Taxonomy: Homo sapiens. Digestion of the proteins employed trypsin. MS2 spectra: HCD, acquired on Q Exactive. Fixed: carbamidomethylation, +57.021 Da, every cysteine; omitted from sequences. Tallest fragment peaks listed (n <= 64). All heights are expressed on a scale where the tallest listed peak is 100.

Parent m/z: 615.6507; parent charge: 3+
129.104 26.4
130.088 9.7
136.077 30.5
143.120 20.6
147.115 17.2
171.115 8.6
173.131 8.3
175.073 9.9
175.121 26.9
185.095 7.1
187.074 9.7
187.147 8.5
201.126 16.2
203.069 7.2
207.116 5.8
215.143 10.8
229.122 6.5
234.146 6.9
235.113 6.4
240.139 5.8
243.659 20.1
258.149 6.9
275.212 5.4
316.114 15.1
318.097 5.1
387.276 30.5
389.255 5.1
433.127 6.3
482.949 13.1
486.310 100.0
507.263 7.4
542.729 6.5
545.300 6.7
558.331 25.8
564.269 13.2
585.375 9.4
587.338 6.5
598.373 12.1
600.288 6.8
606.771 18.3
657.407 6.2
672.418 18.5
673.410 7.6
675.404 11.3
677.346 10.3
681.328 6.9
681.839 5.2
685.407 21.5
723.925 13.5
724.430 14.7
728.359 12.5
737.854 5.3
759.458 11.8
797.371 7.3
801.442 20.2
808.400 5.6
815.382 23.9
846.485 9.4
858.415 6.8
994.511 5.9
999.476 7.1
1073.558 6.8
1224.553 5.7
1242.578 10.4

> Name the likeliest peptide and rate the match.
DSFLHQSPSSSSVPTLR
Certainty: confident
Alternatives: none found

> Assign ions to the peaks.
| m/z | ion |
|---|---|
| 175.073 | a(2) |
| 175.121 | y(1) |
| 203.069 | b(2) |
| 243.659 | y(4)(2+) |
| 389.255 | y(3) |
| 486.310 | y(4) |
| 585.375 | y(5) |
| 600.288 | b(5) |
| 672.418 | y(6) |
| 728.359 | b(6) |
| 759.458 | y(7) |
| 797.371 | b(7)-H2O |
| 815.382 | b(7) |
| 846.485 | y(8) |
| 999.476 | b(9) |

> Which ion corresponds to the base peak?
The peak at m/z 486.310 is the ion y(4), which here means the last 4 residues (PTLR), charge 1+.

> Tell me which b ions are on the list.
b2, b5, b6, b7 and b9.